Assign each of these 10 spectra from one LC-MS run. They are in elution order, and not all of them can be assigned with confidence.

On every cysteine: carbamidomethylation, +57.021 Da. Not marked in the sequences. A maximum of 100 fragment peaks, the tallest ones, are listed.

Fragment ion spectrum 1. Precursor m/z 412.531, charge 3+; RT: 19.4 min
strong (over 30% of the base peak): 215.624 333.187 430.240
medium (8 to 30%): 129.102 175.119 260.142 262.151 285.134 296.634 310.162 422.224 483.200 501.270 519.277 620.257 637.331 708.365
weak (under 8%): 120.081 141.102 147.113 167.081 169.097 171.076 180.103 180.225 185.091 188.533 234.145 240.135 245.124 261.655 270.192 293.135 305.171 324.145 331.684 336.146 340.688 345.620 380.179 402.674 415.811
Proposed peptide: SPSKPAS[+79.9663]APASR [0.35]; alternatively S[+79.9663]PSKPASAPASR [0.35]; alternatively SPS[+79.9663]KPASAPASR [0.25]
Localization is not certain.
Precursor neutral mass: 1234.571 Da
Peak annotations, assuming the first: PA-CO internal 141.102, b2-H2O 167.081, PA internal 169.097, y1 175.119, b2 185.091, y4++ 215.624, b5-H2O++ 240.135, y2-NH3 245.124, y2 262.151, y3 333.187, y4 430.240, b7-H3PO4 637.331, b8-H3PO4 708.365

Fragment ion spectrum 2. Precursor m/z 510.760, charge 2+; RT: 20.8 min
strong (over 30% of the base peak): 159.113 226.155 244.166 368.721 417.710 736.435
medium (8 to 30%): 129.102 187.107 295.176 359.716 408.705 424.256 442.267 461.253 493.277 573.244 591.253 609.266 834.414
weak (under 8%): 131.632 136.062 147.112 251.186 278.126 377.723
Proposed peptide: SVPKS[+79.9663]PTPK [0.90]; alternatively SVPKSPT[+79.9663]PK [0.05]
Localization is not certain.
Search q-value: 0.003; Precursor neutral mass: 1019.505 Da; Order not fixed by the main ion series: S1-V2, P3-K4, P6-T7
Peak annotations, assuming the first: y1-H2O 129.102, y1 147.112, a2 159.113, b2 187.107, y2-H2O 226.155, y2 244.166, y7-H3PO4++ 368.721, y7-H2O++ 408.705, y7++ 417.710, y4-H2O 424.256, y4 442.267, y5-H2O 591.253, y5 609.266, y7-H3PO4 736.435, y7 834.414

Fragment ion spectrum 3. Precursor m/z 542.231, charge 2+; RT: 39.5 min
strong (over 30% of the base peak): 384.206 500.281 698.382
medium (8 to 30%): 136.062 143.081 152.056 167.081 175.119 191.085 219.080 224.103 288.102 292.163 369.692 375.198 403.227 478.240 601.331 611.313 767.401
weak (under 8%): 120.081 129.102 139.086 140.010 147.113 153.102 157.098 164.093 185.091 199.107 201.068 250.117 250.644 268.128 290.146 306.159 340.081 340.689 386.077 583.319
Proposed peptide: SMS[+79.9663]PTPLDR [0.99]
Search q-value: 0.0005; Precursor neutral mass: 1082.447 Da; Order not fixed by the main ion series: S1-M2
Peak annotations: y1 175.119, a2 191.085, PT internal 199.107, b2-H2O 201.068, b2 219.080, y4++ 250.644, b3-H3PO4 288.102, y2 290.146, y5-H2O++ 292.163, y6-H2O++ 340.689, y7-H3PO4++ 384.206, b3 386.077, y3 403.227, y4 500.281, y5-H2O 583.319, y5 601.331, y6 698.382, y7-H3PO4 767.401

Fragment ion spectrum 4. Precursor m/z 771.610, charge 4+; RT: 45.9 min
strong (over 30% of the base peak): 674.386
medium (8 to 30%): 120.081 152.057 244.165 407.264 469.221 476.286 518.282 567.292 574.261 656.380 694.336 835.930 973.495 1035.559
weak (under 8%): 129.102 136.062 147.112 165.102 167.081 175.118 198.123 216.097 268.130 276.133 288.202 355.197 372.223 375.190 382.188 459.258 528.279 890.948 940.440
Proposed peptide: MIHSPQMSQFQSLTHQS[+79.9663]PPQQNVQPK [0.60]; alternatively MIHSPQMSQFQS[+79.9663]LTHQSPPQQNVQPK [0.20]; alternatively MIHSPQMSQFQSLT[+79.9663]HQSPPQQNVQPK [0.10]
Localization is not certain.
Precursor neutral mass: 3082.411 Da
Peak annotations, assuming the first: imm F 120.081, y1-H2O 129.102, y1 147.112, y2 244.165, y3-NH3 355.197, y3 372.223, b3 382.188, b4 469.221, y9++ 518.282, b6 694.336, y15-H3PO4++ 835.930, y16-NH3++ 940.440, y17-H3PO4++ 973.495, y9 1035.559

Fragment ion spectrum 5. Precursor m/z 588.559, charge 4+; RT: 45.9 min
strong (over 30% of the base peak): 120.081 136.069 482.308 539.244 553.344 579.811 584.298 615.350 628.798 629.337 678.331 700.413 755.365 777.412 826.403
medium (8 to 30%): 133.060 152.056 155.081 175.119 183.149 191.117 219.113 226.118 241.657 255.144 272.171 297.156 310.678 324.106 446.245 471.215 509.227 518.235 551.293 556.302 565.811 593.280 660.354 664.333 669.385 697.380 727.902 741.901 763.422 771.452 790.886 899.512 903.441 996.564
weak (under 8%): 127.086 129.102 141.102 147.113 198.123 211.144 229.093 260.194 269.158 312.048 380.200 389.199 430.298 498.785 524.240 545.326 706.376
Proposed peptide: RS[+79.9663]PQPARPGSAAVPGAAFAPIPR [0.95]
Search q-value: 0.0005; Precursor neutral mass: 2350.207 Da; Order not fixed by the main ion series: R1-S2, P3-A11, P20-I21
Peak annotations: imm F 120.081, PG-CO internal 127.086, PG internal 155.081, y1 175.119, PI-CO internal 183.149, AF-CO internal 191.117, PQ-CO internal 198.123, PI internal 211.144, AF internal 219.113, PQ internal 226.118, y4++ 241.657, y2-NH3 255.144, y2 272.171, QPA internal 297.156, b2 324.106, y4 482.308, y10++ 498.785, y5 553.344, b12-H3PO4++ 579.811, p-NH3++++ 584.298, b11++ 593.280, b12++ 628.798, b13++ 678.331, y6 700.413, b15-H3PO4++ 706.376, b16-H3PO4++ 741.901, b15++ 755.365, y7 771.452, b17-H3PO4++ 777.412, b16++ 790.886, b17++ 826.403, y9 899.512, y10 996.564

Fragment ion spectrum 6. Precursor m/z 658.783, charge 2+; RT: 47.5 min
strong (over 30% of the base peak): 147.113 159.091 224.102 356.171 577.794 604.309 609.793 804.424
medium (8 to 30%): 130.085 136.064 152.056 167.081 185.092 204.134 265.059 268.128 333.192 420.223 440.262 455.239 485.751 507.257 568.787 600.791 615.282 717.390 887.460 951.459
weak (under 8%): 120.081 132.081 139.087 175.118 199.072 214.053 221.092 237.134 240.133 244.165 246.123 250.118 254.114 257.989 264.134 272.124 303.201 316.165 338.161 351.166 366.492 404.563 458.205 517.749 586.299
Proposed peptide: S[+79.9663]PTM[+15.9949]SLPSSWK [0.85]; alternatively SPT[+79.9663]M[+15.9949]SLPSSWK [0.10]
Localization is not certain.
Precursor neutral mass: 1315.551 Da; Order not fixed by the main ion series: S1-P2
Peak annotations, assuming the first: y1-NH3 130.085, y1 147.113, imm W 159.091, b2-H3PO4 167.081, PS internal 185.092, PSS-H2O internal 254.114, b2 265.059, b3-H3PO4 268.128, PSS internal 272.124, y2-NH3 316.165, y2 333.192, y3 420.223, PSSW internal 458.205, y4 507.257, y9-H2O++ 517.749, y5-H2O 586.299, y5 604.309, p-H3PO4++ 609.793, b6-H3PO4 615.282, y6 717.390, y7 804.424, y8-CH4SO 887.460, y8 951.459

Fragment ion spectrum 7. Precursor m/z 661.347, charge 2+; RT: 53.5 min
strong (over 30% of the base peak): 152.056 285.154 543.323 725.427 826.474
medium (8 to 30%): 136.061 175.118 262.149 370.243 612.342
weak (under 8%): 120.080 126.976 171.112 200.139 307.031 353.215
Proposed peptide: IGNITLS[+79.9663]PAISR [0.99]
Precursor neutral mass: 1320.679 Da; Order not fixed by the main ion series: I1-G2, I4-S7, P8-I10
Peak annotations: b2 171.112, y1 175.118, y2 262.149, b3 285.154, y5 543.323, y6-H3PO4 612.342, y7-H3PO4 725.427, y8-H3PO4 826.474

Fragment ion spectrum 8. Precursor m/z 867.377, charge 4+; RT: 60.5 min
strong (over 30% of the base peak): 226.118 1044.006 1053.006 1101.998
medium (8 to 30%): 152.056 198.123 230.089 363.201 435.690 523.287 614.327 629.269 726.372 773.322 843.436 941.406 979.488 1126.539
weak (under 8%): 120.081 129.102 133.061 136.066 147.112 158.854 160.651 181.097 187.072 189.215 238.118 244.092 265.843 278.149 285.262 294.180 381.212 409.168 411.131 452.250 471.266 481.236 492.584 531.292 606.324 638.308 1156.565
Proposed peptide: TQT[+79.9663]PPVS[+79.9663]PAPQPTEERLPSS[+79.9663]PVYEDAASFK [0.45]; alternatively T[+79.9663]QTPPVS[+79.9663]PAPQPTEERLPSS[+79.9663]PVYEDAASFK [0.25]; alternatively TQT[+79.9663]PPVS[+79.9663]PAPQPTEERLPS[+79.9663]SPVYEDAASFK [0.10]; alternatively T[+79.9663]QTPPVS[+79.9663]PAPQPTEERLPS[+79.9663]SPVYEDAASFK [0.05]
Localization is not certain.
Precursor neutral mass: 3465.479 Da
Peak annotations, assuming the first: imm F 120.081, y1-H2O 129.102, y1 147.112, DA internal 187.072, PQ-CO internal 198.123, PQ internal 226.118, y2 294.180, y3-H2O 363.201, y3 381.212, b3 411.131, y4 452.250, y5 523.287, b6-H3PO4 606.324, PPVS[+79.9663]PA internal 629.269, y6 638.308, PTEERL internal 726.372, b7-H3PO4 773.322, b9-H3PO4 941.406, y19-H3PO4++ 1053.006, y19++ 1101.998, y10 1126.539

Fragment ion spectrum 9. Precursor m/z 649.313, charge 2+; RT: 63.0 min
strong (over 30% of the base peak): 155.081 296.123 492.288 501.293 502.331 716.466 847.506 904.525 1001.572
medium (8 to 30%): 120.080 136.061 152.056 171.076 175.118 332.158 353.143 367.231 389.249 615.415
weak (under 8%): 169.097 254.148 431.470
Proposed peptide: S[+79.9663]EPGMTLLTIR [0.99]
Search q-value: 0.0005; Precursor neutral mass: 1296.611 Da; Order not fixed by the main ion series: S1-E2, T9-I10
Peak annotations: PG internal 155.081, y1 175.118, b3-H3PO4 296.123, b4-H3PO4 353.143, y3 389.249, y9-H2O++ 492.288, y9++ 501.293, y4 502.331, y5 615.415, y6 716.466, y7 847.506, y8 904.525, y9 1001.572

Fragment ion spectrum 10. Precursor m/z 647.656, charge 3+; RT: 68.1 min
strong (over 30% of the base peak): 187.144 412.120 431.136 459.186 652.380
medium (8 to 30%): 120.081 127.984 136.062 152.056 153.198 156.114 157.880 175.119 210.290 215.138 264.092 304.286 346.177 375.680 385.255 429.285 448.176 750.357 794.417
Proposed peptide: TIMVLFADQATPTS[+79.9663]PIR [0.75]; alternatively TIMVLFADQATPT[+79.9663]SPIR [0.10]
Localization is not certain.
Precursor neutral mass: 1939.946 Da
Peak annotations, assuming the first: imm F 120.081, y1 175.119, a2 187.144, b2 215.138, b3 346.177, y6++ 375.680, y3 385.255, y6-H3PO4 652.380, y6 750.357

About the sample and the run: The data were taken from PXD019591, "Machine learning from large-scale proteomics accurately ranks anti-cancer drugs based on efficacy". Derived from Homo sapiens. Sample conditions: material: cancer cell line. Protein cleavage by trypsin. Acquisition instrument: Q Exactive Plus.